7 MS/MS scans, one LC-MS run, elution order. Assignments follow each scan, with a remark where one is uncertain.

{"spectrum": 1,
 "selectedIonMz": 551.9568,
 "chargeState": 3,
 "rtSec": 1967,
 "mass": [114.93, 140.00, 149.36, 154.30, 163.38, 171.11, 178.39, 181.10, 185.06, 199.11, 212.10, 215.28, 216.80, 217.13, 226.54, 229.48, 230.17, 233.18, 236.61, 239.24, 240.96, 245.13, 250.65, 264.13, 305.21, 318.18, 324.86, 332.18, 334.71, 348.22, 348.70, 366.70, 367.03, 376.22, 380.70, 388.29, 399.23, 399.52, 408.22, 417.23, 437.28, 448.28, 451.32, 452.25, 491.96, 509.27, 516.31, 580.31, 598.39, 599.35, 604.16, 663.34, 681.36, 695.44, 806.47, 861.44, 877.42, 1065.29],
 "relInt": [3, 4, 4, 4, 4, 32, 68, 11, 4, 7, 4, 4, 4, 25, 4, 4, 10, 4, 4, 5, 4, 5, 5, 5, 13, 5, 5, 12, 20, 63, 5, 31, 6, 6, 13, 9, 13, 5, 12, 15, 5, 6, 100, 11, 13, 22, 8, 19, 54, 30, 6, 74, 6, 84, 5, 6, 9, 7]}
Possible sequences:
- (+304.21)-M(+15.99)GAT(+79.97)PTPFK(+304.21): 95%
- (+304.21)-M(+15.99)GATPT(+79.97)PFK(+304.21): 5%
The site of the modification is ambiguous.
Peak identities under the best match:
- 171.11: internal PT-CO
- 181.10: internal PT-H2O
- 199.11: internal PT
- 217.13: internal PF-CO
- 245.13: internal PF
- 305.21: whole tag
- 348.22: y3^2+
- 451.32: y1
- 452.25: b1
- 509.27: b2
- 516.31: b3-CH4SO
- 580.31: b3
- 598.39: y2
- 663.34: b4-H3PO4
- 695.44: y3
- 861.44: b6-H3PO4

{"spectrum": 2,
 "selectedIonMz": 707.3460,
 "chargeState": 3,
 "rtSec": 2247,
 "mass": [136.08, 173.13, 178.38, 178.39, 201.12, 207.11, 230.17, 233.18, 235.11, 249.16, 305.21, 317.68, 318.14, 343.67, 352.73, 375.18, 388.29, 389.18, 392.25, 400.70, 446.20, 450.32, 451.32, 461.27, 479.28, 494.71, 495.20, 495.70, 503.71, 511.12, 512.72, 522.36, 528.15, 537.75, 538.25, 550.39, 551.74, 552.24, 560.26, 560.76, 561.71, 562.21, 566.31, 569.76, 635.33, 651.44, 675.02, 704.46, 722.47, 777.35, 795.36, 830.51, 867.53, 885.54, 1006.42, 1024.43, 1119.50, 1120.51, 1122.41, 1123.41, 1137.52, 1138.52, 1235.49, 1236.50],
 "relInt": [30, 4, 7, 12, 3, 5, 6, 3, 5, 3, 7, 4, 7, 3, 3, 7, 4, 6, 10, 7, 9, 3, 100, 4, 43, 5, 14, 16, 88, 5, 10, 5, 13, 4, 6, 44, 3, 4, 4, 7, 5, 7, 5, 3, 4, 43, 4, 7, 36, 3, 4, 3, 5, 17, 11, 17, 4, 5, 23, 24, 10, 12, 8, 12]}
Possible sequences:
- (+304.21)-SSSS(+79.97)C(+57.02)NDLYATVK(+304.21): 95%
Peak identities:
- 136.08: Y immonium
- 173.13: internal TV-CO
- 201.12: internal TV
- 207.11: internal YA-CO
- 235.11: internal YA
- 305.21: whole tag
- 352.73: y4-H2O^2+
- 392.25: b1
- 451.32: y1
- 461.27: b2-H2O
- 479.28: b2
- 550.39: y2
- 566.31: b3
- 635.33: b4-H3PO4
- 651.44: y3
- 704.46: y4-H2O
- 722.47: y4
- 795.36: b5-H3PO4
- 867.53: y5-H2O
- 885.54: y5
- 1024.43: b7-H3PO4
- 1122.41: b7
- 1123.41: b7 iso1
- 1137.52: b8-H3PO4
- 1138.52: b8-H3PO4 iso1
- 1235.49: b8
- 1236.50: b8 iso1

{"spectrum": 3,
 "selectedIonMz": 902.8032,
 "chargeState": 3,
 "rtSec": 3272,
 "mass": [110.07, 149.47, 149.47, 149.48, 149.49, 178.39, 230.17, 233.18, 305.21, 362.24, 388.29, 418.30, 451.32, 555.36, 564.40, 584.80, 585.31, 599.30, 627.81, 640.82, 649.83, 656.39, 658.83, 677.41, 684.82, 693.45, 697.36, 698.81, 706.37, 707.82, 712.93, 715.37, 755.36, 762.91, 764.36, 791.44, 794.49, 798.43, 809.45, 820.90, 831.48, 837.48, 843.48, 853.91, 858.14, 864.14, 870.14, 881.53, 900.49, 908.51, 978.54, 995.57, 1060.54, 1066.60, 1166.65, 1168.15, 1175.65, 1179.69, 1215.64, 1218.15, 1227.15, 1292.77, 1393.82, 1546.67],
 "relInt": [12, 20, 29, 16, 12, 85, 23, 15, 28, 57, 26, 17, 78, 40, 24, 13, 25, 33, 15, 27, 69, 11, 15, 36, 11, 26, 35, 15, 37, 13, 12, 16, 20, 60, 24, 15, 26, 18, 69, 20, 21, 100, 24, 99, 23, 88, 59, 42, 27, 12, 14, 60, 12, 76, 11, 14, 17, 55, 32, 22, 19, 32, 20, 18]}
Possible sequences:
- (+304.21)-GPPPSS(+79.97)PGDHTLLANSTELK(+304.21): 70%
- (+304.21)-GPPPS(+79.97)SPGDHTLLANSTELK(+304.21): 25%
The site of the modification is ambiguous.
Peak identities under the best match:
- 110.07: H immonium
- 305.21: whole tag
- 362.24: b1
- 451.32: y1
- 564.40: y2
- 658.83: b11-H3PO4^2+
- 693.45: y3
- 698.81: b11-H2O^2+
- 707.82: b11^2+
- 715.37: b12-H3PO4^2+
- 755.36: b12-H2O^2+
- 764.36: b12^2+
- 794.49: y4
- 809.45: b6-H3PO4
- 820.90: b13^2+
- 870.14: p-H3PO4^3+
- 881.53: y5
- 900.49: y14^2+
- 978.54: y6-NH3
- 995.57: y6
- 1066.60: y7
- 1179.69: y8
- 1292.77: y9
- 1393.82: y10

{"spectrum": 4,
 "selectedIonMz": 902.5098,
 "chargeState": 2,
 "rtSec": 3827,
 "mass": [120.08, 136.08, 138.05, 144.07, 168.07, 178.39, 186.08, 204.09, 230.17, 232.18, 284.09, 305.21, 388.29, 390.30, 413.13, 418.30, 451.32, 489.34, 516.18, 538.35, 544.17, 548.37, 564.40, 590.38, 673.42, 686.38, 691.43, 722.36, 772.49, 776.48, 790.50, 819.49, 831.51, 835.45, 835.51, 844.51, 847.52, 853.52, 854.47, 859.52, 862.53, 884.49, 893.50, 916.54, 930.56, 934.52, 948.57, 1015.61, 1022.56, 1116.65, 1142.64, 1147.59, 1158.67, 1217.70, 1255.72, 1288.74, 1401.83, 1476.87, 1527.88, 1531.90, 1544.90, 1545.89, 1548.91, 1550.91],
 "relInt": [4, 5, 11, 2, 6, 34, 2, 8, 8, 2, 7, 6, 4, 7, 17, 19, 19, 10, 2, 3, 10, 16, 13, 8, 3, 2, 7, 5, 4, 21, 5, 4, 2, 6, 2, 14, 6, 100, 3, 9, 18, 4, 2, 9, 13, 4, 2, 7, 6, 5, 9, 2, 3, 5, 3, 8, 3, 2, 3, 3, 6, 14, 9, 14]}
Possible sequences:
- (+304.21)-LATTVS(+79.97)APDLK(+304.21): 99%
Peak identities:
- 305.21: whole tag
- 390.30: a1
- 418.30: b1
- 451.32: y1
- 489.34: b2
- 564.40: y2
- 590.38: b3
- 673.42: b4-H2O
- 691.43: b4
- 772.49: b5-H2O
- 776.48: y4
- 790.50: b5
- 847.52: y5
- 853.52: p-H3PO4^2+
- 859.52: b6-H3PO4
- 893.50: p-H2O^2+
- 916.54: y6-H3PO4
- 930.56: b7-H3PO4
- 1015.61: y7-H3PO4
- 1116.65: y8-H3PO4
- 1142.64: b9-H3PO4
- 1217.70: y9-H3PO4
- 1255.72: b10-H3PO4
- 1288.74: y10-H3PO4

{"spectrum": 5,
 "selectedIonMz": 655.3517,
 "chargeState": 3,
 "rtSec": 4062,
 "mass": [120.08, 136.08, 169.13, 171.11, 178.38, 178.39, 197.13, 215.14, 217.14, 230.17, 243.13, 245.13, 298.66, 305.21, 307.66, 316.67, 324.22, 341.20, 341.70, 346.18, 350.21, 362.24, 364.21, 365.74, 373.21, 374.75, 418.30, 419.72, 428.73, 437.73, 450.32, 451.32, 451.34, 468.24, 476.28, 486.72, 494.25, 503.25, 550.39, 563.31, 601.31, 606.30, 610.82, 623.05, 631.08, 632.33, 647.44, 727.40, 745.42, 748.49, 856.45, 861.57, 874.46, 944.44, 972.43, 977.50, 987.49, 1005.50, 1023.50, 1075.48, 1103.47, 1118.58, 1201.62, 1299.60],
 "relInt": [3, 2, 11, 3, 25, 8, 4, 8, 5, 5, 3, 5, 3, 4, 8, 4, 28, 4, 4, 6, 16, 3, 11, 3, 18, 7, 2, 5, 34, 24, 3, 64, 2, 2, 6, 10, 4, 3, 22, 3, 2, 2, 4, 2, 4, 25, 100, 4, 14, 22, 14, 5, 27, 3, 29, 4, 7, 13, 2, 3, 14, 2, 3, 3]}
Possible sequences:
- (+304.21)-GNSS(+79.97)LEMLTPVK(+304.21): 95%
Peak identities:
- 169.13: internal PV-CO
- 197.13: internal PV
- 215.14: internal LT
- 217.14: internal ML-CO
- 243.13: internal LE
- 245.13: internal ML
- 305.21: whole tag
- 324.22: y3^2+
- 346.18: internal MLT
- 362.24: b1
- 365.74: y4-H2O^2+
- 374.75: y4^2+
- 451.32: y1
- 476.28: b2
- 550.39: y2
- 563.31: b3
- 632.33: b4-H3PO4
- 647.44: y3
- 745.42: b5-H3PO4
- 748.49: y4
- 861.57: y5
- 874.46: b6-H3PO4
- 944.44: a6
- 972.43: b6
- 1005.50: b7-H3PO4
- 1075.48: a7
- 1103.47: b7
- 1118.58: b8-H3PO4
- 1299.60: b9-H2O

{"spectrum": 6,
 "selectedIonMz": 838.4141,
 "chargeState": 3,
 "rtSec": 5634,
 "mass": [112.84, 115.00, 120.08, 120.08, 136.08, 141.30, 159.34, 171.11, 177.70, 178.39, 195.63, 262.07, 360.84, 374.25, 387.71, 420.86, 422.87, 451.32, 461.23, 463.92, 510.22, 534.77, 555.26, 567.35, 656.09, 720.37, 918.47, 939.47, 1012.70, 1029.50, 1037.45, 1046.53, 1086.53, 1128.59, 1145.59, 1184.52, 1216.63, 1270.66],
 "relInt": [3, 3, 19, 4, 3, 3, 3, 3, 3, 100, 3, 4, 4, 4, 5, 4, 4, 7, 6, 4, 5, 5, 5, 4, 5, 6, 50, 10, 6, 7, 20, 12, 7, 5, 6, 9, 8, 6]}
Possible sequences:
- (+304.21)-VYSS(+79.97)SEFLAVQPTPTFAER: 40%
- (+304.21)-VYS(+79.97)SSEFLAVQPTPTFAER: 30%
- (+304.21)-VYSSS(+79.97)EFLAVQPTPTFAER: 20%
The site of the modification is ambiguous.
Peak identities under the best match:
- 120.08: F immonium
- 136.08: Y immonium
- 171.11: internal AV
- 461.23: internal EFLA
- 567.35: b2
- 720.37: y6
- 918.47: y8
- 939.47: b6-H3PO4
- 1029.50: y9-NH3
- 1037.45: b6
- 1046.53: y9
- 1086.53: b7-H3PO4
- 1145.59: y10
- 1184.52: b7
- 1216.63: y11
- 1270.66: b9-H3PO4

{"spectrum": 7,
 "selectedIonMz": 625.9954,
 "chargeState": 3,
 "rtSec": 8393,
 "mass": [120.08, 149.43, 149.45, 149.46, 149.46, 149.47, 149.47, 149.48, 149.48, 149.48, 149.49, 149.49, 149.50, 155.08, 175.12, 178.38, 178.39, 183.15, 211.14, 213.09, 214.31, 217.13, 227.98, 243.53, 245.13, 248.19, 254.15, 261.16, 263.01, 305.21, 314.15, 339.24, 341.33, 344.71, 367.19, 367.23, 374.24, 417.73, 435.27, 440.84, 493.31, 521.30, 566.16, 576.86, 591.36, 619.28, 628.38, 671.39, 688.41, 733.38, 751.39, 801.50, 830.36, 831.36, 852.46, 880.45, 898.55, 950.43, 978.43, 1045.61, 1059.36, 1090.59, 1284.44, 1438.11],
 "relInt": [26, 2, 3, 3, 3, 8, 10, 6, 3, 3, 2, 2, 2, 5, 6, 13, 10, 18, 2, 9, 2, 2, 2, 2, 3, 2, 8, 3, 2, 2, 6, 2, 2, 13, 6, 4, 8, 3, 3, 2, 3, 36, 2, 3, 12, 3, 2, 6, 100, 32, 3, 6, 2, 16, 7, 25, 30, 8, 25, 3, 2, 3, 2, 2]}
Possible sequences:
- (+304.21)-S(+79.97)FPDFPIPGVLFR: 99%
Peak identities:
- 120.08: F immonium
- 155.08: internal PG
- 175.12: y1
- 183.15: internal PI-CO
- 211.14: internal PI
- 213.09: internal PD
- 217.13: internal FP-CO
- 245.13: internal FP
- 254.15: internal PGV
- 261.16: internal LF
- 305.21: whole tag
- 344.71: y6^2+
- 367.23: internal IPGV
- 435.27: y3
- 521.30: b2-H3PO4
- 591.36: y5
- 619.28: b2
- 671.39: y6-NH3
- 688.41: y6
- 733.38: b4-H3PO4
- 801.50: y7
- 831.36: b4
- 880.45: b5-H3PO4
- 898.55: y8
- 950.43: a5
- 978.43: b5
- 1045.61: y9
- 1090.59: b7-H3PO4

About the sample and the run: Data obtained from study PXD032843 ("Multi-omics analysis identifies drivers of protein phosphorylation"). Species sampled: Mus musculus. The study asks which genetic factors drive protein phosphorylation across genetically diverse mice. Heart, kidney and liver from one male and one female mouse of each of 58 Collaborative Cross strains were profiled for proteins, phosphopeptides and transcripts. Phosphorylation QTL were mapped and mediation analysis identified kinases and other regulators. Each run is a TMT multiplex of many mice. Sample details: strain: Collaborative Cross strains (mixed in multiplex); material: kidney; treatment: fasted 6 hours; extract: Fe-NTA phosphopeptide enrichment; multiplexed samples: male and female mice of 58 Collaborative Cross strains plus pooled reference. For digestion, trypsin was used. The method of fragmentation was HCD.